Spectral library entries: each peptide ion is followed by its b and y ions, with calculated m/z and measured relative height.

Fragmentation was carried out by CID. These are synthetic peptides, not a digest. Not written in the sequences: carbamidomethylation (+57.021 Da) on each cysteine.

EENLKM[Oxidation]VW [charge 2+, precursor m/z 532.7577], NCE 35
205.097 999 y1
259.092 54 b2
304.166 161 y2
346.694 18 y5²⁺
373.135 36 b3
381.179 18 b6²⁺
403.715 143 y6²⁺
430.713 107 b7²⁺
451.201 107 y3
468.236 303 y7²⁺
486.219 89 b4
579.296 678 y4
614.314 36 b5
692.380 89 y5
761.350 54 b6
806.423 161 y6
860.418 785 b7

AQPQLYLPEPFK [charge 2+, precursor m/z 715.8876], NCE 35
391.234 20 y3
538.298 30 b5
616.340 999 y10²⁺
701.362 40 b6
730.413 40 y6
814.446 60 b7
893.477 50 y7
1006.561 20 y8
1040.541 20 b9
1231.672 190 y10

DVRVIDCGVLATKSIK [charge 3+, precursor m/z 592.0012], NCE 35
260.197 37 y2
288.689 37 y5²⁺
324.208 55 y6²⁺
347.229 92 y3
349.695 19 b6²⁺
371.204 74 b3
380.750 296 y7²⁺
430.284 92 y8²⁺
458.795 222 y9²⁺
470.272 167 b4
475.324 92 y4
507.755 148 b9²⁺
538.810 425 y10²⁺
564.298 240 b10²⁺
576.372 370 y5
583.356 444 b5
596.324 37 y11²⁺
647.409 758 y6
650.340 55 b12²⁺
652.866 55 y12²⁺
698.383 481 b6
702.400 55 y13²⁺
714.387 55 b13²⁺
757.903 111 b14²⁺
760.493 999 y7
780.451 74 y14²⁺
814.445 111 b15²⁺
858.414 74 b7
859.561 111 y8
915.435 444 b8
916.583 259 y9
1014.504 407 b9
1127.588 55 b10
1198.625 19 b11

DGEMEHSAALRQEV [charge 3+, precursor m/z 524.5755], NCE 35
173.056 30 b2
266.148 10 y4²⁺
302.098 80 b3
322.690 40 y5²⁺
350.124 10 b6²⁺
358.208 70 y6²⁺
375.187 20 y3
429.158 110 b8²⁺
433.139 40 b4
437.243 20 y8²⁺
464.677 130 b9²⁺
505.773 70 y9²⁺
531.289 120 y4
562.181 30 b5
570.294 160 y10²⁺
599.269 120 b11²⁺
635.814 350 y11²⁺
644.373 140 y5
663.299 60 b12²⁺
699.240 310 b6
700.335 999 y12²⁺
715.410 140 y6
727.820 859 b13²⁺
728.846 130 y13²⁺
786.447 30 y7
857.309 40 b8
928.346 40 b9

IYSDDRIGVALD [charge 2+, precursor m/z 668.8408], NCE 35
247.129 20 y2
277.155 180 b2
318.166 40 y3
364.187 50 b3
372.224 20 y7²⁺
375.674 20 b6²⁺
417.234 20 y4
429.738 10 y8²⁺
432.217 20 b7²⁺
460.727 30 b8²⁺
474.256 519 y5
479.214 70 b4
487.251 30 y9²⁺
510.261 50 b9²⁺
530.767 70 y10²⁺
545.780 150 b10²⁺
587.340 60 y6
594.241 220 b5
602.322 260 b11²⁺
612.299 190 y11²⁺
743.441 250 y7
750.342 70 b6
858.468 170 y8
863.426 330 b7
920.447 30 b8
973.495 110 y9
1019.516 130 b9
1060.527 999 y10
1090.553 150 b10
1223.590 60 y11

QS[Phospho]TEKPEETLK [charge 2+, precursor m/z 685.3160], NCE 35
260.197 20 y2
296.064 10 b2
310.169 10 y5²⁺
361.245 130 y3
422.742 40 y7²⁺
487.264 40 y8²⁺
490.287 130 y4
505.197 20 b8²⁺
526.154 50 b4
537.787 360 y9²⁺
555.721 170 b9²⁺
612.263 100 b10²⁺
619.330 280 y5
621.287 110 y10²⁺
654.249 250 b5
716.383 999 y6
844.477 230 y7
880.345 10 b7
973.520 20 y8
1009.387 30 b8
1074.568 50 y9
1223.519 30 b10

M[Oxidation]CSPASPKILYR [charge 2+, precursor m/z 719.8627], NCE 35
308.073 235 b2
338.182 59 y2
395.105 147 b3
451.266 264 y3
522.814 323 y9²⁺
563.195 59 b5
564.350 118 y4
566.330 382 y10²⁺
632.807 88 b11²⁺
646.345 59 y11²⁺
650.227 59 b6
692.445 147 y5
789.498 470 y6
876.530 294 y7
947.567 59 y8
988.459 88 b9
1044.620 999 y9
1101.543 29 b10
1131.652 323 y10
1264.606 59 b11

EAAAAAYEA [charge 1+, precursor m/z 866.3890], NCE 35
272.124 10 b3
414.198 50 b5
453.198 20 y4
485.235 20 b6
524.235 10 y5
595.272 40 y6
648.299 100 b7
666.309 30 y7
737.346 10 y8
777.341 999 b8

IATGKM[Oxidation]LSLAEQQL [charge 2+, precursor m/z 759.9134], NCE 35
260.160 80 y2
286.176 10 b3
388.219 120 y3
471.293 30 b5
517.262 110 y4
566.308 30 b11²⁺
588.299 380 y5
588.818 80 y10²⁺
617.329 30 y11²⁺
618.328 70 b6
630.337 110 b12²⁺
667.853 490 y12²⁺
694.366 999 b13²⁺
701.383 230 y6
703.371 50 y13²⁺
731.412 420 b7
788.415 300 y7
818.444 290 b8
901.499 60 y8
931.528 799 b9
1002.565 609 b10
1048.534 50 y9
1131.608 430 b11
1176.629 10 y10
1233.651 50 y11
1259.666 320 b12
1334.698 20 y12